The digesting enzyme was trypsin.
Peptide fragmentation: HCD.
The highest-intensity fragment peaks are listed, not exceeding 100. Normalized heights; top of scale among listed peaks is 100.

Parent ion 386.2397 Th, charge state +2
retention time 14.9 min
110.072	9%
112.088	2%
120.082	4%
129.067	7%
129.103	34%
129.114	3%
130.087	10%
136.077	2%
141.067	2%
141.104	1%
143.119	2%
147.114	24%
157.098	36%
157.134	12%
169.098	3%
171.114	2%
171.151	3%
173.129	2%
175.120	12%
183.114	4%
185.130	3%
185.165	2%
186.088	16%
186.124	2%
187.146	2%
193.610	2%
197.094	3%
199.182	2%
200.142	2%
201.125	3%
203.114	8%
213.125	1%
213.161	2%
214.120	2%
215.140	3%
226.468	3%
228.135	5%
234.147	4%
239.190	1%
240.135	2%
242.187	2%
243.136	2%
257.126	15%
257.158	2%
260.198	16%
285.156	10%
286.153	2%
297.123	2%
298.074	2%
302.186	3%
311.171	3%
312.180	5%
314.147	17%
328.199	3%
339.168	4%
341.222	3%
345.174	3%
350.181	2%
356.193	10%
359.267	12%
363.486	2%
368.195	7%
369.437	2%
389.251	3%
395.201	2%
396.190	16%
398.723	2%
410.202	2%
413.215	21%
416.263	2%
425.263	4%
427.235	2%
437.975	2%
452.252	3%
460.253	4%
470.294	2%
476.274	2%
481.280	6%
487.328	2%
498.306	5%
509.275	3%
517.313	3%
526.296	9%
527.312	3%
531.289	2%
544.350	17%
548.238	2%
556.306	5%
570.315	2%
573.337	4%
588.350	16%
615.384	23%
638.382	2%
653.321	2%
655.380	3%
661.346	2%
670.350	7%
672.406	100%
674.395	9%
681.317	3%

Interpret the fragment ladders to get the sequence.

The precursor m/z of 386.2397 at charge 2+ translates to a neutral mass of 770.465 Da.

Reading the y ions from the C-terminus, with water plus a proton (19.018) as the start:
y1 147.114: +128.096 = K
y2 260.198: +113.084 = L/I
y3 359.267: +99.069 = V
y4 487.328: +128.061 = Q
y5 544.350: +57.022 = G
y6 615.384: +71.034 = A
y7 672.406: +57.022 = G
End of the y ladder to MH+: 99.07 = V

b ions read from the N-terminal end; the starting point is a proton (1.007):
b ion 157.098: +156.091 = a gap that may be R, or G + V (this step gives no order)
b ion 228.135: +71.037 = A
b ion 285.156: +57.021 = G
b ion 413.215: +128.059 = Q
End of the b ladder to MH+ - H2O: 340.25 = a gap, left open

Result: VGAGQVIK, 770.465 Da (calculated). Caveat: nothing in these steps tells L from I.

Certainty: 99%
What each peak is: 129.07: int. GA; 129.10: a2; 130.09: y1-NH3; 147.11: y1; 157.10: b2; 185.17: int. VI-CO; 186.09: int. GQ; 200.14: a3; 213.16: int. VI; 228.14: b3; 242.19: y2-H2O; 257.13: int. AGQ; 260.20: y2; 285.16: b4; 314.15: int. GAGQ; 341.22: int. QVI; 356.19: int. AGQV; 359.27: y3; 395.20: b5-H2O; 396.19: b5-NH3; 413.22: b5; 487.33: y4; 544.35: y5; 615.38: y6; 655.38: y7-NH3; 672.41: y7